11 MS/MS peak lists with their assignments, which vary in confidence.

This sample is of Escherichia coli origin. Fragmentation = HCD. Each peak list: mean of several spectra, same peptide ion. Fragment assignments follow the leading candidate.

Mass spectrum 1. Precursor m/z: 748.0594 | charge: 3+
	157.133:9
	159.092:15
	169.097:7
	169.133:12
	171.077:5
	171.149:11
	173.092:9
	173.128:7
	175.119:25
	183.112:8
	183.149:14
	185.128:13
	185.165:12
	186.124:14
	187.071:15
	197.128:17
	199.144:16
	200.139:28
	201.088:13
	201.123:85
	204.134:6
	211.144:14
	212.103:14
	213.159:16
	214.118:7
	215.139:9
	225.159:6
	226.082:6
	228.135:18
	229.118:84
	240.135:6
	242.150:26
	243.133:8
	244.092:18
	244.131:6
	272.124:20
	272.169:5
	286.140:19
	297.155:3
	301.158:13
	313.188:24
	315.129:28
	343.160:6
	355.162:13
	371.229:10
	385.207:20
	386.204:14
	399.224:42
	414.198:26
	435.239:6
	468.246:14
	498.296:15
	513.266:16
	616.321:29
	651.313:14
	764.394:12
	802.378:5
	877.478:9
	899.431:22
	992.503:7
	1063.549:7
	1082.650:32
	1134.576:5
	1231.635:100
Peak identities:
435.24 y3 +C[+57.0215]KK
651.31 y5 +SE
764.39 y6 +L
877.48 y7 +I
992.50 y8 +D
1063.55 y9 +A
1134.58 y10 +A
1231.64 y11 +P
616.32 y11^2+
229.12 b2 +DI
399.22 b4 +AV
498.30 b5 +V
201.12 a2
371.23 a4
240.14 int PAA
355.16 int PAAD
468.25 int PAADI
Peptide call: DIAVVVAEN[+0.9840]VPAADILSEC[+57.0215]KK, 99%

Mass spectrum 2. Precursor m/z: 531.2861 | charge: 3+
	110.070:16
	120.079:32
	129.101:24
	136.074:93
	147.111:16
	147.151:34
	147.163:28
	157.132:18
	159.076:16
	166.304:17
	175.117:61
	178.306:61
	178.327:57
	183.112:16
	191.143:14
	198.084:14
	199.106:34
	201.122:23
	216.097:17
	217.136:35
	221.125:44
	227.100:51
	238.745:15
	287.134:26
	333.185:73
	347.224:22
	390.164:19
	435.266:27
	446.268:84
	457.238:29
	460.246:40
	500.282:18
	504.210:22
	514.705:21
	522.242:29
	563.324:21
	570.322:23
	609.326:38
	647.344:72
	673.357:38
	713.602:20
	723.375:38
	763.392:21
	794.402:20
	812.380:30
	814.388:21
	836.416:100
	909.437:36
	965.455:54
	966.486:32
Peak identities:
175.12 y1 +R
333.19 y3 +AS
446.27 y4 +I
609.33 y5 +Y
723.38 y6 +N
794.40 y7 +A
909.44 y8 +N[+0.9840]
159.08 b2 +AS
287.13 b3 +Q
457.24 b5 +VA
570.32 b6 +I
966.49 b10-NH3
136.07 imm Y
Peptide call: ASQVAILN[+0.9840]ANYIASR, 99%

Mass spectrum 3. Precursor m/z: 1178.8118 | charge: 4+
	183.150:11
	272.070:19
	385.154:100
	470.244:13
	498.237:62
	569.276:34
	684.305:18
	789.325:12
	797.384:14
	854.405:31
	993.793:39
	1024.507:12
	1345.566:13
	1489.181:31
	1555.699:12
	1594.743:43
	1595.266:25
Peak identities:
789.33 y6
1345.57 y11
1555.70 y13 +PL
1489.18 y26^2+
272.07 b2 +C[+39.9949]Q
385.15 b3 +L
498.24 b4 +L
569.28 b5 +A
684.31 b6 +D
797.38 b7 +L
854.41 b8 +G
1024.51 b10 +VA
470.24 a4
Peptide call: C[+39.9949]QLLADLGVAMLEQPLPAQDDAALENFIHPLPIC[+57.0215]ADESC[+57.0215]HTR, 90%

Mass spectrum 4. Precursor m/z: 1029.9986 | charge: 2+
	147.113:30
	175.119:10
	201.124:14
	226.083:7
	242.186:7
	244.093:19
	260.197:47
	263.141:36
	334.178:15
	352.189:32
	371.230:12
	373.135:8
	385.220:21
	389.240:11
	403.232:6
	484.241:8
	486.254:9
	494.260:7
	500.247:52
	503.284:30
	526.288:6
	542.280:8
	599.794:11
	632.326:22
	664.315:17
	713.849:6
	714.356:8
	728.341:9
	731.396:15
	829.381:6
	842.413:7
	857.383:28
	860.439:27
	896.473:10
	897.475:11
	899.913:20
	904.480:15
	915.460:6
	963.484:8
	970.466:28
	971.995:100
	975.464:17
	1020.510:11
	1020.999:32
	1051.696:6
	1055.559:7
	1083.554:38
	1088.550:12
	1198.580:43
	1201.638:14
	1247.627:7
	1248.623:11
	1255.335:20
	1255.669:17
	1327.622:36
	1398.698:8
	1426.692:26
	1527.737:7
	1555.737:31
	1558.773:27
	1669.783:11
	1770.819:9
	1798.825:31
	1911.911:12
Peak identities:
147.11 y1 +K
260.20 y2 +L
389.24 y3 +E
385.22 b3 +DIR
500.25 b4 +D
728.34 b6 +PM
857.38 b7 +E
970.47 b8 +L
1083.55 b9 +L
542.28 b9^2+
1198.58 b10 +D
599.79 b10^2+
1327.62 b11 +E
664.32 b11^2+
1426.69 b12 +V
713.85 b12^2+
1555.74 b13 +E
242.19 y2-H2O
371.23 y3-H2O
486.25 y4-H2O
829.38 y14-NH3^2+
963.48 y16-H2O^2+
201.12 a2
1055.56 a9
1398.70 a12
1527.74 a13
1021.00 precursor-H2O^2+
714.36 b12^2+ M+1
Peptide call: DIRDPMELLDEVEN[+0.9840]ELK, 99%

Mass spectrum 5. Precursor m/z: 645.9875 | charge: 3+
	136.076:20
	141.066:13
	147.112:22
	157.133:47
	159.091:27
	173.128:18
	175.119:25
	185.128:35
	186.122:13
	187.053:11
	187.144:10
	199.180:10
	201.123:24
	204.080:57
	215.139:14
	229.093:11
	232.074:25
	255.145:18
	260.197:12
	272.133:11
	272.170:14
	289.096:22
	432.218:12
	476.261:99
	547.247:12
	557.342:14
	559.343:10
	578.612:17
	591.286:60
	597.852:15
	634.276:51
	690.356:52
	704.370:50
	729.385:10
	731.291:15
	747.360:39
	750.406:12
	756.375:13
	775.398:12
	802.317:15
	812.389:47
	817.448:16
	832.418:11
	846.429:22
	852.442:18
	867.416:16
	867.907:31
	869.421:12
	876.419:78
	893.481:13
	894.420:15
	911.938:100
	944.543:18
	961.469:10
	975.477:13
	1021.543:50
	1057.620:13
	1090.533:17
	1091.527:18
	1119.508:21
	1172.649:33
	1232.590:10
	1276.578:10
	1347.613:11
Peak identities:
147.11 y1 +K
260.20 y2 +L
559.34 y5 +ELG
944.54 y9
1057.62 y10 +L
1172.65 y11 +D
232.07 b2 +C[+57.0215]A
289.10 b3 +G
204.08 a2
Peptide call: C[+57.0215]AGFN[+0.9840]NVDLDAAKELGLK, 45% / C[+57.0215]AGFNN[+0.9840]VDLDAAKELGLK, 40%
These differ only in where the modification sits.
Apparently also in the isolation window: FKEVAEAWEVLSDEQR, charge 3, m/z 645.99; its peaks: y1 175.12, y3 432.22, y4 547.25, y5 634.28, b6 704.37, y6 747.36, b7 775.40, y7 846.43, b8 961.47, y8 975.48, y10 1232.59

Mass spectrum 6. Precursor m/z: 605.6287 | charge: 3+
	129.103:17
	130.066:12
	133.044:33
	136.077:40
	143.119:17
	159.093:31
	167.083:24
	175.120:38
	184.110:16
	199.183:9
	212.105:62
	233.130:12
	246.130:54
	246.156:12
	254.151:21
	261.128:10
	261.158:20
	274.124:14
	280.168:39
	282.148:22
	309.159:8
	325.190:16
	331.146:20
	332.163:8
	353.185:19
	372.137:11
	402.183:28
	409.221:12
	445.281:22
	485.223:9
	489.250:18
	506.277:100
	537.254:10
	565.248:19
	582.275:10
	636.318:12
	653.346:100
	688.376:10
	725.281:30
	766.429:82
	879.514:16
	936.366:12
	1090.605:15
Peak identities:
175.12 y1 +R
246.16 y2 +A
409.22 y3 +Y
506.28 y4 +P
653.35 y5 +F
766.43 y6 +L
879.51 y7 +I
1090.61 y9 +PN
274.12 b2 +C[+57.0215]L
331.15 b3 +G
402.18 b4 +A
565.25 b5 +Y
725.28 b6 +C[+57.0215]
936.37 b8 +PN
489.25 y4-NH3
636.32 y5-NH3
133.04 a1
246.13 a2
537.25 a5
184.11 int PN-CO
212.11 int PN
233.13 int PY-CO
261.13 int PY
261.16 int LF
325.19 int PNI
332.16 int PYA
372.14 int C[+57.0215]PN
485.22 int C[+57.0215]PNI
136.08 imm Y
Peptide call: C[+57.0215]LGAYC[+57.0215]PNILFPYAR, 99%

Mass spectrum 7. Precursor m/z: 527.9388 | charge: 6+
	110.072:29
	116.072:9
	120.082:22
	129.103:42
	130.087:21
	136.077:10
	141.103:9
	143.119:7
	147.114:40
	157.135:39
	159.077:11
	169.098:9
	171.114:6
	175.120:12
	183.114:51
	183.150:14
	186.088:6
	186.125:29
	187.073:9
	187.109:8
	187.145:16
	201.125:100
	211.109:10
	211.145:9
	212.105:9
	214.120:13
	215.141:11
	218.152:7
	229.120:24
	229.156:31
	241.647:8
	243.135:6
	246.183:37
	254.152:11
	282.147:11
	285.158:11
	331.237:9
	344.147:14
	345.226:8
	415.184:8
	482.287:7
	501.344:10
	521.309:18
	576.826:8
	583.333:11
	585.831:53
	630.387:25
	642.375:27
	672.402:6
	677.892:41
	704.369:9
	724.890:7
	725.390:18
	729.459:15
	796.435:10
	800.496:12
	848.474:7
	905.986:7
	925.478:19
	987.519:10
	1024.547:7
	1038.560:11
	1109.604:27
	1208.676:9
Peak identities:
175.12 y1 +R
345.23 y3 +GL
482.29 y4 +H
241.65 y4^2+
583.33 y5 +T
848.47 y14^2+
905.99 y15^2+ +D
987.52 y16^2+ +Y
704.37 y17^3+ +H
229.12 b2 +DL
344.15 b3 +D
415.18 b4 +A
211.11 b2-H2O
201.13 a2
110.07 imm H
136.08 imm Y
Peptide call: DLDAIANEPLHYDWEALRESIKTHGLR, 90%

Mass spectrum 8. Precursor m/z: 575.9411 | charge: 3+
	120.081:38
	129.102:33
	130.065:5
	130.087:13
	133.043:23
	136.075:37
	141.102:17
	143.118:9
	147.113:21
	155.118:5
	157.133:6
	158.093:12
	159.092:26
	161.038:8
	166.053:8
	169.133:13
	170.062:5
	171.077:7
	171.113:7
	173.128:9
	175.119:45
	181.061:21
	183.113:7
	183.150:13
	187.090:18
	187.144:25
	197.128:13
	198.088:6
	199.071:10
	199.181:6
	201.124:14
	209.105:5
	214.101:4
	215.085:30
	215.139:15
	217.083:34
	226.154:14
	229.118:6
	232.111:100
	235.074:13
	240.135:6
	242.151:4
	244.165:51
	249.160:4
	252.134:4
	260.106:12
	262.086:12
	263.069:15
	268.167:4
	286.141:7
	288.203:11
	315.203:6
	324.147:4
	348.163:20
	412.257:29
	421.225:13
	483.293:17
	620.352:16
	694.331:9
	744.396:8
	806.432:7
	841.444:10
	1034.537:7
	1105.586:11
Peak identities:
147.11 y1 +K
244.17 y2 +P
315.20 y3 +A
412.26 y4 +P
483.29 y5 +A
242.15 y5^2+
620.35 y6 +H
806.43 y7 +W
1034.54 y9 +DL
1105.59 y10 +A
260.11 b2 +C[+57.0215]V
129.10 y1-H2O
130.09 y1-NH3
226.15 y2-H2O
133.04 a1
232.11 a2
240.14 int APA
286.14 int VAD
159.09 imm W
Peptide call: C[+57.0215]VN[+0.9840]M[+15.9949]VADLWHAPAPK, 99%

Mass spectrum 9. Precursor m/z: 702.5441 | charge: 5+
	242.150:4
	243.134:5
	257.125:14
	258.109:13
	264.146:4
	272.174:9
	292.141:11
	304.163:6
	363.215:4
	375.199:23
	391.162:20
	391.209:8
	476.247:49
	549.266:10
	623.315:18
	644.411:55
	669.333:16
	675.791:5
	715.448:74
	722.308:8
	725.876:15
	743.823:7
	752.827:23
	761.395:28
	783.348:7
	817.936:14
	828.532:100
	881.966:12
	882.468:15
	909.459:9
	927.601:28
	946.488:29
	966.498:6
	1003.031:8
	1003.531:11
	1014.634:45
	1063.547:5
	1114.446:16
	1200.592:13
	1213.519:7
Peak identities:
304.16 y2 +ER
375.20 y3 +A
476.25 y4 +T
623.32 y5 +F
783.35 y6 +C[+57.0215]
1114.45 y9 +SED
1213.52 y10 +V
675.79 y11^2+ +H
752.83 y13^2+ +PG
1063.55 b9
1200.59 b10 +H
669.33 b11^2+ +H
725.88 b12^2+ +L
761.40 b13^2+ +A
817.94 b14^2+ +L
881.97 b15^2+ +Q
946.49 b16^2+ +E
1003.03 b17^2+ +L
909.46 b24^3+
743.82 y13-H2O^2+
242.15 int LQ
243.13 int EL
258.11 int QE
292.14 int PGH
391.21 int PGHV
882.47 b15^2+ M+1
1003.53 b17^2+ M+1
Peptide call: AYTTLRDELHHLALQELPGHVSEDC[+57.0215]FTAER, 99%

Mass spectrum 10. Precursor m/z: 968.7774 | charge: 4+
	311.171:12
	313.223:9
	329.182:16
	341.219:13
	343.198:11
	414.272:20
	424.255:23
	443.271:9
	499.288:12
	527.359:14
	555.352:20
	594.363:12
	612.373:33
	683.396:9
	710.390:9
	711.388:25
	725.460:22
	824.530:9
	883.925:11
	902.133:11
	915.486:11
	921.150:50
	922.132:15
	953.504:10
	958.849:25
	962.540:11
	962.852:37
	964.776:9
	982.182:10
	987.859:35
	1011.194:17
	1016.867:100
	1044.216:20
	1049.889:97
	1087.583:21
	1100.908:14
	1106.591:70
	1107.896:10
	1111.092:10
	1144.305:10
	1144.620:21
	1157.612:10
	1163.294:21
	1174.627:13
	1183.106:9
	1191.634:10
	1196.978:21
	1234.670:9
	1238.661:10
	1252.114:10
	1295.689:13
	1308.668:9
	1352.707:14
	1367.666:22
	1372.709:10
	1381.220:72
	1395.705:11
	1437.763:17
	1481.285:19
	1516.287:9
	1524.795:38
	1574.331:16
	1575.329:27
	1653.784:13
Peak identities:
1174.63 y21^2+
1238.66 y22^2+ +Q
1295.69 y23^2+ +N
1352.71 y24^2+ +N
1381.22 y25^2+ +G
921.15 y25^3+
1437.76 y26^2+ +I
958.85 y26^3+
1481.29 y27^2+ +S
987.86 y27^3+
1016.87 y28^3+ +S
1574.33 y29^2+ +V
1049.89 y29^3+
1087.58 y30^3+ +I
1106.59 y31^3+ +G
1163.29 y33^3+ +GL
1196.98 y34^3+ +T
1234.67 y35^3+ +I
555.35 b6
612.37 b7 +G
725.46 b8 +I
824.53 b9 +V
499.29 y4-H2O
1372.71 y25-NH3^2+
1516.29 y28-NH3^2+
424.26 b5-H2O
594.36 b7-H2O
527.36 a6
329.18 int TGLG
341.22 int GLGI
Peptide call: AVITGLGIVSSIGNNQQEVLASLREGRSGITFSQELK, 90%

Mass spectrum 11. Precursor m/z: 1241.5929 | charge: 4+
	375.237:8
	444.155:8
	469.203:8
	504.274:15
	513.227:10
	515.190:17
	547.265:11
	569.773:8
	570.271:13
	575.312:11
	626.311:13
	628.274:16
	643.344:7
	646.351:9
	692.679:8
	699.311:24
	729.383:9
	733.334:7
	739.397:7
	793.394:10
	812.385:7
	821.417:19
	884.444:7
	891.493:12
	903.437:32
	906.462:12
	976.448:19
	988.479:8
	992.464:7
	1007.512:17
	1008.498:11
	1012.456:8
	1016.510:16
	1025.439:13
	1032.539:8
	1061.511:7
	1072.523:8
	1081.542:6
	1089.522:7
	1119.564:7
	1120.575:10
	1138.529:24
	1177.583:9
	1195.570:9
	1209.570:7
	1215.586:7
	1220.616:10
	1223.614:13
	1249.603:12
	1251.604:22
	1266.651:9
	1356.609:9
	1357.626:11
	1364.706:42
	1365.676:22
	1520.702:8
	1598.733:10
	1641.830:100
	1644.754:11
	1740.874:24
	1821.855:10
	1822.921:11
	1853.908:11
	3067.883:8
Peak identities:
375.24 y3 +TVR
504.27 y4 +E
575.31 y5 +A
646.35 y6 +A
793.39 y7 +M[+15.9949]
906.46 y8 +L
1007.51 y9 +T
1120.58 y10 +I
1249.60 y11 +E
1025.44 b11
513.23 b11^2+
1138.53 b12 +L
569.77 b12^2+
1251.60 b13 +L
626.31 b13^2+
1364.71 b14 +L
1821.86 b19
1266.65 b25^2+
729.38 y7-CH4SO
469.20 b10-NH3^2+
976.45 b20-NH3^2+
1032.54 b21-H2O^2+
1223.61 a13
1008.50 y9 M+1
Peptide call: DGVHTAGAMNALLLPSGN[+0.9840]TFIADTYVNDEPDAEELAEITLM[+15.9949]AAETVR, 70% / DGVHTAGAMNALLLPSGNTFIADTYVN[+0.9840]DEPDAEELAEITLM[+15.9949]AAETVR, 20%
These differ only in where the modification sits.